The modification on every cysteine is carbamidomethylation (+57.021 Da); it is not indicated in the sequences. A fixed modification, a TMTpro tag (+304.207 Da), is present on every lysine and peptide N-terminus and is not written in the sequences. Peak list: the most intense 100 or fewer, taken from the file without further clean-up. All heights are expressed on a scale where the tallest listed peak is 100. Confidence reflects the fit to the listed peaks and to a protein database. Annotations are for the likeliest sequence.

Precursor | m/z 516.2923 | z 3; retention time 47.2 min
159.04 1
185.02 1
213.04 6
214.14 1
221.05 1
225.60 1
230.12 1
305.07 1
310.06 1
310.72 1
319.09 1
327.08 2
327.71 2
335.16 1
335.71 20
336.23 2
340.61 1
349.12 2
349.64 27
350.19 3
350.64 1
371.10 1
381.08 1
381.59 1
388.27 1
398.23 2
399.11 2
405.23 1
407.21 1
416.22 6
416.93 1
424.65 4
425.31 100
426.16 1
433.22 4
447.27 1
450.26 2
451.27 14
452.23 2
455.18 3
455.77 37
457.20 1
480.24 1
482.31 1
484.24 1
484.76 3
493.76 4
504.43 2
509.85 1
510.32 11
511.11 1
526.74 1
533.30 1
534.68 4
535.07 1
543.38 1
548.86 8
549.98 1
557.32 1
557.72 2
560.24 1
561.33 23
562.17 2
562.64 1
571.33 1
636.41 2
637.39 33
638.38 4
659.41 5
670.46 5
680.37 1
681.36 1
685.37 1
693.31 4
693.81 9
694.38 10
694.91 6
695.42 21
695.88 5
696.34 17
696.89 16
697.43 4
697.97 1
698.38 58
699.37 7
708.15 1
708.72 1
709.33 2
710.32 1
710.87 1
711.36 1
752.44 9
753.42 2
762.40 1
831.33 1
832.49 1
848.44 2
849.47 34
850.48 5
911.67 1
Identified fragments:
451.27	y1 +K
637.39	y2 +W
752.44	y3 +D
849.47	y4 +P
425.31	y4^2+
493.76	y5^2+ +H
557.72	y6^2+ +Q
433.22	b1 +Q
561.33	b2 +Q
698.38	b3 +H
349.64	b3^2+
398.23	b4^2+ +P
455.77	b5^2+ +D
416.22	y4-H2O^2+
484.76	y5-H2O^2+
670.46	a3
548.86	b6^2+ or y6-H2O^2+
510.32	precursor-H2O^3+
452.23	y1 M+1
562.17	b2 M+1
638.38	y2 M+1
699.37	b3 M+1
753.42	y3 M+1
850.48	y4 M+1
First choice: QQHPDWK
ID confidence: 0.99
Modifications: only the fixed ones
Formula: C58[13C]14H109N15[15N]4O18
Calculated mass: 1545.8549 Da
Error: +0.1 ppm
Matched intensity: 68%
Bonds covered: 6 of 6
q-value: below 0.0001
Observed mass: 1545.855 Da

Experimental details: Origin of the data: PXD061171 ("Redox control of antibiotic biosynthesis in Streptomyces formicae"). This sample is of Streptomyces formicae origin. The sample: material: whole-cell biomass; medium: SFM agar; time: 5 days growth. Proteins were subjected to digestion with trypsin. Acquisition: CID on Orbitrap Eclipse. Fragment masses are of low resolution, good to about 0.5 m/z.